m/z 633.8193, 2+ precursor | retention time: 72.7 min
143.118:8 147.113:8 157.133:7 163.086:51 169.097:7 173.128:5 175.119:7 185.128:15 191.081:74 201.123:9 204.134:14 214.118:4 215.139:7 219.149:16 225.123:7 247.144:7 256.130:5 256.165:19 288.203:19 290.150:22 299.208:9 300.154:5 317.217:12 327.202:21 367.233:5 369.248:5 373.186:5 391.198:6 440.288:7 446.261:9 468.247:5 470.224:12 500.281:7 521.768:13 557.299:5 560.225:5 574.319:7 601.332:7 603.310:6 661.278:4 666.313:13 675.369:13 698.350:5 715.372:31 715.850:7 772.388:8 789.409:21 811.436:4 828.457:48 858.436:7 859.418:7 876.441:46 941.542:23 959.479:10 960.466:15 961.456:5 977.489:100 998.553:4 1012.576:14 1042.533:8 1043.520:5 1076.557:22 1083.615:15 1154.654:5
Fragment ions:
ion	m/z
y1+ +K	147.113
y2+ +G	204.134
y3+ +L	317.217
y4+ +E	446.261
y5+ +Q	574.319
y6+ +T	675.369
y7+ +N	789.409
y8+ +S	876.441
y9+ +T	977.489
y10+ +V	1076.557
b1+ +(carb)-F	191.081
b2+ +V	290.150
b3+ +T	391.198
y3-H2O+	299.208
y7-NH3+	772.388
y8-H2O+	858.436
y8-NH3+	859.418
y9-H2O+	959.479
y9-NH3+	960.466
b3-H2O+	373.186
a1+	163.086
int(VT-CO)	173.128
int(VT)	201.123
int(ELG)	300.154
Match: (carb)-FVTSNTQELGK (0.99)
Explained intensity: 54%
Taxon: Homo sapiens
Precursor neutral mass: 1265.624 Da
Order taken from the database: none

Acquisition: organism=Homo sapiens. Experimental condition: strain: NB4; material: cells; medium: RPMI-1640; method: label-free nanoLC-MS/MS, Q Exactive, Top10 HCD. The digesting enzyme was trypsin. The technique used to fragment the peptides was HCD.